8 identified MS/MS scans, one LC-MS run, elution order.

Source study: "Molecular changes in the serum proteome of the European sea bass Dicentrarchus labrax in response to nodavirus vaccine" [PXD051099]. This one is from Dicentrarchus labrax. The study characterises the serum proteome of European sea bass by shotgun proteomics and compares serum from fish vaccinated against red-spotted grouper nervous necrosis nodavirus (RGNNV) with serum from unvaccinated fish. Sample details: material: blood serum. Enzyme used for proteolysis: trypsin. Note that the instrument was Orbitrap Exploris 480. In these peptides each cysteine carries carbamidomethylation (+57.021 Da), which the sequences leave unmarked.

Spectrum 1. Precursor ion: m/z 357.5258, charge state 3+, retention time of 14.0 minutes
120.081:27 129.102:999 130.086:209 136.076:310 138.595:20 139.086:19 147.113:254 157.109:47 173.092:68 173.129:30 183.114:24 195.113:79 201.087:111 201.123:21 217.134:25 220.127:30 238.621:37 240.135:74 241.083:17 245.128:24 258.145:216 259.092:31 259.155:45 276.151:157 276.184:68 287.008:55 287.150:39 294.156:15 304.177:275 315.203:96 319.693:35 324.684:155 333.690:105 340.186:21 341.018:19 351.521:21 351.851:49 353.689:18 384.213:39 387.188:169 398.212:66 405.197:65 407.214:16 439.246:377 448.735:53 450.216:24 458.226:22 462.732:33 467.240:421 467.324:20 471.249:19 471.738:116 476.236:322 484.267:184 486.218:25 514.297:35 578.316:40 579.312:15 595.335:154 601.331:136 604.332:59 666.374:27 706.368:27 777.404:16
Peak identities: 147.113 [y1 +K], 405.197 [y3 +EE], 476.236 [y4 +A], 238.621 [y4^2+], 604.332 [y5 +K], 304.177 [b2 +RF], 467.240 [b3 +Y], 595.335 [b4 +K], 666.374 [b5 +A], 333.690 [b5^2+], 398.212 [b6^2+ +E], 462.732 [b7^2+ +E], 129.102 [y1-H2O], 130.086 [y1-NH3], 258.145 [y2-H2O], 387.188 [y3-H2O], 458.226 [y4-H2O], 294.156 [y5-NH3^2+], 287.150 [b2-NH3], 450.216 [b3-NH3], 324.684 [b5-H2O^2+], 777.404 [b6-H2O], 276.184 [a2], 439.246 [a3], 351.521 [parent-H2O^3+], 351.851 [parent-NH3^3+], 173.092 [internal AE-CO], 201.087 [internal AE], 241.083 [internal EE-H2O], 259.092 [internal EE], 120.081 [immonium F], 136.076 [immonium Y]
Candidate: RFYKAEEK [99%]
Calculated monoisotopic mass: 1069.5556 Da
Precursor error: -0.1 ppm
Bond coverage: 6 of 7
Neutral mass: 1069.556 Da
Order taken from the database: R1-F2

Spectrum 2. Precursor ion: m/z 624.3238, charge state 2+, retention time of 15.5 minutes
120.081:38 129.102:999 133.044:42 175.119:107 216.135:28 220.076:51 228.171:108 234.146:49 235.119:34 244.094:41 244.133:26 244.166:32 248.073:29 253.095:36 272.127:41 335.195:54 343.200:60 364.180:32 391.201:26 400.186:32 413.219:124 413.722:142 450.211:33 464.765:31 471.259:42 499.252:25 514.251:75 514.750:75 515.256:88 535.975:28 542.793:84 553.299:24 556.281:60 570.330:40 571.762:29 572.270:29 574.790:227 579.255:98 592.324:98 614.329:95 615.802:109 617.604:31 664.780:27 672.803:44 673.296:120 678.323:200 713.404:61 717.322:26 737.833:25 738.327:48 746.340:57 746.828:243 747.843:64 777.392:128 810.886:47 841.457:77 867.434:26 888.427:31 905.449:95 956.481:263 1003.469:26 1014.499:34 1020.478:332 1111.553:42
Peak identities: 175.119 [y1 +R], 450.211 [y3 +M(ox)Q], 579.255 [y4 +E], 678.323 [y5 +V], 777.392 [y6 +V], 905.449 [y7 +Q], 1020.478 [y8 +D], 574.790 [y9^2+ +K], 228.171 [b2 +VK], 343.200 [b3 +D], 471.259 [b4 +Q], 570.330 [b5 +V], 515.256 [y4-CH4SO], 614.329 [y5-CH4SO], 841.457 [y7-CH4SO], 888.427 [y7-NH3], 956.481 [y8-CH4SO], 542.793 [y9-CH4SO^2+], 553.299 [b5-NH3], 592.324 [parent-CH4SO^2+]
Candidate: VKDQVVEM(ox)QR [99%]
Calculated monoisotopic mass: 1246.6340 Da
Precursor error: -0.7 ppm
Bond coverage: 8 of 9
Neutral mass: 1246.633 Da
Order taken from the database: M8-Q9

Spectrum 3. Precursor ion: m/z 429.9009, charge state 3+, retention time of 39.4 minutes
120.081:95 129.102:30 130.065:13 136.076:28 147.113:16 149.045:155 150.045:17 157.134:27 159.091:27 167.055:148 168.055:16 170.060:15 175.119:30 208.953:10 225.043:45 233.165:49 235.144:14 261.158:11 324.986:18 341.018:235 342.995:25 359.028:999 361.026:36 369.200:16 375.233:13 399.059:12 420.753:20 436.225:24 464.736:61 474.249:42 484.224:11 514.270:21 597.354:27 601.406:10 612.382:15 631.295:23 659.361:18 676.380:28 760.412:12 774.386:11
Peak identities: 175.119 [y1 +R], 474.249 [y4 +PAM], 659.361 [y6 +GK], 774.386 [y7 +D], 436.225 [y8^2+ +P], 464.736 [y9^2+ +G], 514.270 [y10^2+ +V], 261.158 [b2 +FL], 233.165 [a2], 120.081 [immonium F]
Candidate: FLVGPDGKPAMR [90%]
Calculated monoisotopic mass: 1286.6805 Da
Precursor error: +0.3 ppm
Bond coverage: 7 of 11
Neutral mass: 1286.681 Da
Order taken from the database: F1-L2, G7-K8, P9-M11

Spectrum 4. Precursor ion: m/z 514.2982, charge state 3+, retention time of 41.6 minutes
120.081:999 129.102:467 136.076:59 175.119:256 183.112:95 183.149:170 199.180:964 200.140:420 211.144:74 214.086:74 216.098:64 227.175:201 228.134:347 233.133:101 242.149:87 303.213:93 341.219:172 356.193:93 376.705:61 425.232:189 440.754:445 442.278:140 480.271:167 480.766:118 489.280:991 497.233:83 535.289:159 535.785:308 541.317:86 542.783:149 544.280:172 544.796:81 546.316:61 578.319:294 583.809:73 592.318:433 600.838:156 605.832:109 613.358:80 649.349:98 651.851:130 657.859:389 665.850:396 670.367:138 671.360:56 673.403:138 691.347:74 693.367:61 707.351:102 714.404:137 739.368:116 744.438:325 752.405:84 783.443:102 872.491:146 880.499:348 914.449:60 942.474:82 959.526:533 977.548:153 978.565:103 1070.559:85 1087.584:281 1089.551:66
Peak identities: 175.119 [y1 +R], 303.213 [y2 +K], 673.403 [y5 +EQL], 744.438 [y6 +A], 872.491 [y7 +Q], 959.526 [y8 +S], 480.271 [y8^2+], 1087.584 [y9 +Q], 600.838 [y10^2+ +L], 657.859 [y11^2+ +N], 714.404 [y12^2+ +I], 227.175 [b2 +II], 341.219 [b3 +N], 200.140 [y3-NH3^2+], 1070.559 [y9-NH3], 535.289 [y9-H2O^2+], 535.785 [y9-NH3^2+], 592.318 [y10-NH3^2+], 649.349 [y11-NH3^2+], 199.180 [a2], 216.098 [internal QS], 228.134 [internal IN], 242.149 [internal LQ], 356.193 [internal NLQ]
Candidate: IINLQSQAEQLKR [99%]
Calculated monoisotopic mass: 1539.8733 Da
Precursor error: -0.3 ppm
Bond coverage: 10 of 12
Neutral mass: 1539.873 Da
Order taken from the database: E9-L11

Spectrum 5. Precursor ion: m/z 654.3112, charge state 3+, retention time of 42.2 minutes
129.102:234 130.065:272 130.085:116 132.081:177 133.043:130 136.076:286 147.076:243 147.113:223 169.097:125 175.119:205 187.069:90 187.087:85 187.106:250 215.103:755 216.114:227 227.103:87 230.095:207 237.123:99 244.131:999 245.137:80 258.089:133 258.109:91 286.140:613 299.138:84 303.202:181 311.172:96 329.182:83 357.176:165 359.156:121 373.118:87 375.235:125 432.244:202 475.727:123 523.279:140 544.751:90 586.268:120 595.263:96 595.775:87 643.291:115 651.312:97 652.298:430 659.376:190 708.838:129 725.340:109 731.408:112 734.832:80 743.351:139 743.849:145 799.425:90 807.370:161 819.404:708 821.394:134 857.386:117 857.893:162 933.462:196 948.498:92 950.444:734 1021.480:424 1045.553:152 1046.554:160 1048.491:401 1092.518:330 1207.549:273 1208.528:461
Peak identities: 147.076 [y1 +Q], 244.131 [y2 +P], 359.156 [y3 +D], 799.425 [b7], 544.751 [b9^2+ +CE], 652.298 [b11^2+ +TN], 708.838 [b12^2+ +L], 227.103 [y2-NH3], 586.268 [b10-H2O^2+], 643.291 [b11-H2O^2+], 743.351 [b13-H2O^2+], 743.849 [b13-NH3^2+], 311.172 [internal TNL-H2O], 329.182 [internal TNL], 133.043 [immonium C(cam)]
Candidate: RISHTGFCETNLSVDPQ [99%]
Calculated monoisotopic mass: 1959.9109 Da
Precursor error: +0.5 ppm
Bond coverage: 7 of 16
Neutral mass: 1959.912 Da
Order taken from the database: R1-F7, C8-E9, T10-N11, S13-V14
Probably co-isolated: VDAAMCNIEGVK, charge 2, m/z 653.81; its peaks: 147.113 [y1], 215.103 [b2], 286.140 [b3], 303.202 [y3], 357.176 [b4], 432.244 [y4], 659.376 [y6], 819.404 [y7], 950.444 [y8], 1021.480 [y9], 1092.518 [y10], 1207.549 [y11]

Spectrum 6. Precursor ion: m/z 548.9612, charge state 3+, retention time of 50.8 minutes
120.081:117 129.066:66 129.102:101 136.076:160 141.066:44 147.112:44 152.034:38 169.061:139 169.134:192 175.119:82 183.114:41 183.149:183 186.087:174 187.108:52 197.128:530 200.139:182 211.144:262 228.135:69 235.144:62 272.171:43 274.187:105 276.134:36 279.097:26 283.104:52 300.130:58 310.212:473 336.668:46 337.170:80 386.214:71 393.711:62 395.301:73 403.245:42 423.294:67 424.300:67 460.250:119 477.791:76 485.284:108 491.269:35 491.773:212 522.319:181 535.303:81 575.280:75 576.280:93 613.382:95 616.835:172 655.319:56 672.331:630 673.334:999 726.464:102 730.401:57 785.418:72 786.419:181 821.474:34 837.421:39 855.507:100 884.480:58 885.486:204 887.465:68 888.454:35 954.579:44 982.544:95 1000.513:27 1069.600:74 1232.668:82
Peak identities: 175.119 [y1 +R], 272.171 [y2 +P], 386.214 [y3 +N], 485.284 [y4 +V], 613.382 [y5 +K], 726.464 [y6 +L], 855.507 [y7 +E], 954.579 [y8 +V], 477.791 [y8^2+], 1069.600 [y9 +D], 535.303 [y9^2+], 1232.668 [y10 +Y], 616.835 [y10^2+], 730.401 [y12^2+ +NI], 186.087 [b2 +GQ], 300.130 [b3 +N], 576.280 [b5 +IY], 785.418 [y13-H2O^2+], 169.061 [b2-NH3], 283.104 [b3-NH3], 136.076 [immonium Y]
Candidate: GQNIYDVELKVNPR [99%]
Calculated monoisotopic mass: 1643.8631 Da
Precursor error: -0.8 ppm
Bond coverage: 12 of 13
Neutral mass: 1643.862 Da
Order taken from the database: G1-Q2

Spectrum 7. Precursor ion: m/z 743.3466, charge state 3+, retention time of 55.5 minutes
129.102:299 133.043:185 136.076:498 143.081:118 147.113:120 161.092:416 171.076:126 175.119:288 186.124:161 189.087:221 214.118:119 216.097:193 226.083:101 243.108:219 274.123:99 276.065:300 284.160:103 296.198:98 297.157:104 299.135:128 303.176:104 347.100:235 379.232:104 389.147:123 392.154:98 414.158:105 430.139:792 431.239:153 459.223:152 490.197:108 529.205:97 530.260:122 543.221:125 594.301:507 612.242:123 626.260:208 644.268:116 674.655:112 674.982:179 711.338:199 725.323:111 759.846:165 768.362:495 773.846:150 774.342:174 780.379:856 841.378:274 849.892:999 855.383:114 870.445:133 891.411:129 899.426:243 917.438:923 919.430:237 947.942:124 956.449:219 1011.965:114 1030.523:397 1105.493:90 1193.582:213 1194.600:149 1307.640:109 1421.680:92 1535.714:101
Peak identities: 175.119 [y1 +R], 303.176 [y2 +Q], 431.239 [y3 +Q], 594.301 [y4 +Y], 780.379 [y5 +W], 917.438 [y6 +H], 459.223 [y6^2+], 1030.523 [y7 +L], 1193.582 [y8 +Y], 1307.640 [y9 +N], 1421.680 [y10 +N], 711.338 [y10^2+], 1535.714 [y11 +N], 768.362 [y11^2+], 849.892 [y12^2+ +Y], 899.426 [y13^2+ +V], 956.449 [y14^2+ +N], 189.087 [b2 +TS], 530.260 [b5 +QNV], 759.846 [y11-NH3^2+], 841.378 [y12-NH3^2+], 947.942 [y14-NH3^2+], 1011.965 [y15-NH3^2+], 171.076 [b2-H2O], 299.135 [b3-H2O], 414.158 [b4-NH3], 161.092 [a2], 186.124 [internal NV-CO], 214.118 [internal NV], 216.097 [internal SQ], 243.108 [internal QN], 392.154 [internal YNN], 136.076 [immonium Y]
Candidate: TSQNVYNNNYLHWYQQR [99%]
Calculated monoisotopic mass: 2227.0195 Da
Precursor error: -0.7 ppm
Bond coverage: 15 of 16
Neutral mass: 2227.018 Da
Order taken from the database: T1-S2

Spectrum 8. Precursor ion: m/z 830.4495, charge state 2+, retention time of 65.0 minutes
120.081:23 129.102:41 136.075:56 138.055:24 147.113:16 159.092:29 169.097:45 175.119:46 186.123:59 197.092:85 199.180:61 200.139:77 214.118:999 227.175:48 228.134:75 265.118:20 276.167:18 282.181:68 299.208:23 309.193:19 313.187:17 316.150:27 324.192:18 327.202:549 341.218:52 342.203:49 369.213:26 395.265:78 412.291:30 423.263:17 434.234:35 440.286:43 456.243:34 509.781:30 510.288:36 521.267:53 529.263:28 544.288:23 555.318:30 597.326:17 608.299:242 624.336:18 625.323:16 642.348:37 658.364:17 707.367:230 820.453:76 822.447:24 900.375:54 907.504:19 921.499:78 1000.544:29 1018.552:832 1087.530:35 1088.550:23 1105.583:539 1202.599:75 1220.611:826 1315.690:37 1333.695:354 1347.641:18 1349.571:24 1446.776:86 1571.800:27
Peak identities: 175.119 [y1 +R], 276.167 [y2 +T], 434.234 [y4 +GT], 521.267 [y5 +S], 608.299 [y6 +S], 707.367 [y7 +V], 820.453 [y8 +I], 921.499 [y9 +T], 1018.552 [y10 +P], 509.781 [y10^2+], 1105.583 [y11 +S], 1220.611 [y12 +D], 1333.695 [y13 +L], 1446.776 [y14 +L], 214.118 [b2 +VN], 327.202 [b3 +L], 440.286 [b4 +L], 555.318 [b5 +D], 642.348 [b6 +S], 1000.544 [y10-H2O], 1088.550 [y11-NH3], 544.288 [y11-H2O^2+], 1202.599 [y12-H2O], 1315.690 [y13-H2O], 197.092 [b2-NH3], 309.193 [b3-H2O], 423.263 [b4-NH3], 624.336 [b6-H2O], 625.323 [b6-NH3], 186.123 [a2], 299.208 [a3], 412.291 [a4], 199.180 [internal LL-CO], 200.139 [internal NL-CO], 227.175 [internal LL], 228.134 [internal NL], 316.150 [internal LDS], 341.218 [internal NLL], 342.203 [internal LLD], 456.243 [internal NLLD]
Candidate: VNLLDSPTIVSSGTTR [99%]
Calculated monoisotopic mass: 1658.8839 Da
Precursor error: +0.3 ppm
Bond coverage: 13 of 15
Neutral mass: 1658.884 Da
Order taken from the database: V1-N2, G13-T14